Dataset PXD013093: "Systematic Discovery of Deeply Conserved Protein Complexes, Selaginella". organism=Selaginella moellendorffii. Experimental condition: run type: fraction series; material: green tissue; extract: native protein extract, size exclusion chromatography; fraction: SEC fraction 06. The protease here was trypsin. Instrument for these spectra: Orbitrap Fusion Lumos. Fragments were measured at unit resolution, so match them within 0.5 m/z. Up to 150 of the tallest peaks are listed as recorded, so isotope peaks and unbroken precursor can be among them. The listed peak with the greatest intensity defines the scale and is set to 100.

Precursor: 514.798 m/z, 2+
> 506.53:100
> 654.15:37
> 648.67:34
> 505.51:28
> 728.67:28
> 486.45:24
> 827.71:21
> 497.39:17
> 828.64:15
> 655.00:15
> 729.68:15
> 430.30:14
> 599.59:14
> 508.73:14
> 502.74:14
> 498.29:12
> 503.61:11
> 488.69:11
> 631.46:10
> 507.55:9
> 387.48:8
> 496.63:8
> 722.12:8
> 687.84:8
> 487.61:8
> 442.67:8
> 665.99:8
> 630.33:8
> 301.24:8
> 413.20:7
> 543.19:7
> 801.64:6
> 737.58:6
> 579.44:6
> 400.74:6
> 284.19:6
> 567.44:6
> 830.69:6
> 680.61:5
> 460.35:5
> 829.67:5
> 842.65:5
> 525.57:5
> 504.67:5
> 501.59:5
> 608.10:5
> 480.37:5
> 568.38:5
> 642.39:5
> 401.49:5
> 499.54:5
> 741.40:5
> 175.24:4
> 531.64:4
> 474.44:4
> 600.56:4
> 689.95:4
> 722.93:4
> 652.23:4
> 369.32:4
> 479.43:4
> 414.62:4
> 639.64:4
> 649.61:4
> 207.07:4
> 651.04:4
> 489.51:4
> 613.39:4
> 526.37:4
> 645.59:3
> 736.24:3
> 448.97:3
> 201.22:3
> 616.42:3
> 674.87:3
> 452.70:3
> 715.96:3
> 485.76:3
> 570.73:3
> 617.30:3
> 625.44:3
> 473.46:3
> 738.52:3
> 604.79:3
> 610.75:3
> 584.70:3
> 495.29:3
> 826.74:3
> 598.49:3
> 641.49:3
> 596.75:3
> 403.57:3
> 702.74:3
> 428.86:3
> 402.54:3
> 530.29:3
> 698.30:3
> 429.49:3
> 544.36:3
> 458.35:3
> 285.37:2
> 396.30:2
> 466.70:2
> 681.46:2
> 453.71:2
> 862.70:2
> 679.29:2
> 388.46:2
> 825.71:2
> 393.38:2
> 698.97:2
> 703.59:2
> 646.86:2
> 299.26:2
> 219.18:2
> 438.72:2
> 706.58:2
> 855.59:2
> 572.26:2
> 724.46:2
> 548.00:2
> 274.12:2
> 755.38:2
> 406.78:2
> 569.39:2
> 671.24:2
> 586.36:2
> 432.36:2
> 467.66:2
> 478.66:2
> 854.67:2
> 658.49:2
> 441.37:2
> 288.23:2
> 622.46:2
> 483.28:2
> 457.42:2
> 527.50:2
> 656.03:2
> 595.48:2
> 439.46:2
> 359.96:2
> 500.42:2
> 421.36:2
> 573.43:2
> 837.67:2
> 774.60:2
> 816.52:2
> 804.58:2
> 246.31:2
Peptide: WNEIVLVR - almost certain
Modifications: none
Formula: C48H77N13O12
Share of listed intensity explained: 17%
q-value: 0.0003
Observed mass: 1027.581 Da
Stretches of unproven order: L6-V7
Interpreted peaks: {"175.24": "y1", "284.19": "b2-17", "301.24": "b2", "387.48": "y3", "388.46": "y3 iso1", "430.30": "b3", "486.45": "y4", "487.61": "y4 iso1", "599.59": "y5", "600.56": "y5 iso1", "625.44": "b5-17", "642.39": "b5", "728.67": "y6", "729.68": "y6 iso1", "737.58": "b6-18", "842.65": "y7"}